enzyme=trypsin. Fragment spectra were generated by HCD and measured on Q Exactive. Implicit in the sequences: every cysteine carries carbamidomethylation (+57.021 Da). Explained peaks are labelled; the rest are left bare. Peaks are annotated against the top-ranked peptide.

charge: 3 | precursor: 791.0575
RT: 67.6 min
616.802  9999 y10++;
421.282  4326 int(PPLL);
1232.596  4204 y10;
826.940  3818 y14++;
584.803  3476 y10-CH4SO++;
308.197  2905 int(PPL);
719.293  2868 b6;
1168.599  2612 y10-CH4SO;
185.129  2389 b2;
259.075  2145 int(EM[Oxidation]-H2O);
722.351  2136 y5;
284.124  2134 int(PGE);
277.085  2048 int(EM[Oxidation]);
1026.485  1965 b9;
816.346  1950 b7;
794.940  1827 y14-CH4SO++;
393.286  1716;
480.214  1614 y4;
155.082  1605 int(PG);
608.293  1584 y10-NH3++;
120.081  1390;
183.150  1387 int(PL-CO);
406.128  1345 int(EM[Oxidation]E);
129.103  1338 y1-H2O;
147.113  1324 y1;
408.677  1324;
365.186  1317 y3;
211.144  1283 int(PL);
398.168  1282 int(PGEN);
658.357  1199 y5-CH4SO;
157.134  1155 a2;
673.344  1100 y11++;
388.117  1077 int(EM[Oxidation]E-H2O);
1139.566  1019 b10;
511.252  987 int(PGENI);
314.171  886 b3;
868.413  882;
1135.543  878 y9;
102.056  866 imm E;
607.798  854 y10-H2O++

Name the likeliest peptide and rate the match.
LAEM[Oxidation]EEPPLLPGENIK[GG]DM[Oxidation]AK (confidence 99%)

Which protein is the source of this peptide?
Phosphatidylinositol-3,5-bisphosphate 3-phosphatase MTMR2 (MTMR2, Q13614), residues 70 to 89.

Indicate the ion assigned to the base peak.
The signal at m/z 616.802 corresponds to y10++, namely the last 10 residues (PGENIKDMAK), charge 2+.

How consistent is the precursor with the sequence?
The deviation from the calculated m/z of 791.0555 is +2.5 ppm.

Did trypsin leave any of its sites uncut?
No site was missed.